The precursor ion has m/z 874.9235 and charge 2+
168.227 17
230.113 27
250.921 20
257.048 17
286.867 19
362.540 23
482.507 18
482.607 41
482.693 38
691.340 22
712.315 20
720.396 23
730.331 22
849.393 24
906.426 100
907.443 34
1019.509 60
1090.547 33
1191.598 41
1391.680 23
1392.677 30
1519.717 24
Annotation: 691.340 [y6]; 849.393 [y8 +SA]; 906.426 [y9 +G]; 1019.509 [y10 +L]; 1090.547 [y11 +A]; 1191.598 [y12 +T]; 1391.680 [y14 +AE]; 1519.717 [y15 +Q]; 230.113 [b2 +TQ]; 730.331 [b7]; 712.315 [b7-18]; 1392.677 [y14 M+1]
Peptide: TQQAETALGSATADTQR
Estimated probability: 99%
Modifications: none | Calculated mass: 1747.8337 Da | Precursor error: -0.7 ppm | Matched intensity: 63% | Precursor neutral mass: 1747.832 Da

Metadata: The origin of the sample is Mus musculus. The proteins were cleaved with trypsin. Instrument of acquisition: Orbitrap Fusion.